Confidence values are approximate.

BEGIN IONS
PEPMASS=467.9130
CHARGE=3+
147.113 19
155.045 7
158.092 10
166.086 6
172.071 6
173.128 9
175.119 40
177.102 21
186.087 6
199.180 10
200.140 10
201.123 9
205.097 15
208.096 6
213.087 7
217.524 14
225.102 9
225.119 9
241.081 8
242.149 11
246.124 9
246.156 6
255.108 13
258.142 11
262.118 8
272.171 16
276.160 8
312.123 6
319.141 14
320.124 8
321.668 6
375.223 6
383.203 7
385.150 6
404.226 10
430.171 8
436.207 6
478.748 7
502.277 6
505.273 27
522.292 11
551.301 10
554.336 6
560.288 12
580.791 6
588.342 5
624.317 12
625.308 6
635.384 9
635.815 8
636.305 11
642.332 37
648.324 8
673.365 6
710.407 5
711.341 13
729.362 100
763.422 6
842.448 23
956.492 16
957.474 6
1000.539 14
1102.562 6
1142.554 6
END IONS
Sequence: IQGFNISHTQTR
Confidence in the match: 99%
Modifications: none | Error: +0.8 ppm | Matched intensity: 58% | Bond coverage: 8 of 11 | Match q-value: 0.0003 | Protein: U5 small nuclear ribonucleoprotein 200 kDa helicase (SNRNP200, O75643) | Position in protein: 1527-1538 | Termini: one end was not made by the enzyme | Stretches of unproven order: I1-Q2, G3-F4, Q10-T11
Assignments: 729.362 = y6 | 175.119 = y1 | 642.332 = y5 | 505.273 = y4 | 842.448 = y7 | 177.102 = GF-CO internal | 956.492 = y8 | 205.097 = GF internal | 319.141 = GFN internal | 624.317 = y5-H2O | 560.288 = b5 | 636.305 = y11-NH3++ | 242.149 = b2 | 158.092 = y1-NH3 | 404.226 = y3 | 173.128 = IS-CO internal | 201.123 = IS internal | 225.119 = b2-NH3 | 635.815 = y11-H2O++ | 262.118 = FN internal | 478.748 = y8++ | 321.668 = y5++ | 1142.554 = y10-H2O | 625.308 = y5-NH3 | 186.087 = QG internal | 673.365 = b6 | 580.791 = y10++

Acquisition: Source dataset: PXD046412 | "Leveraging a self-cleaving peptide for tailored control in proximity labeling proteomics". The biological source of the sample is Homo sapiens. The sample: material: cells; extract: streptavidin pull-down of biotinylated proteins. Cleaved with trypsin. Instrument used: Q Exactive HF. Fragments with a clear isotope pattern were recalculated as singly charged ions.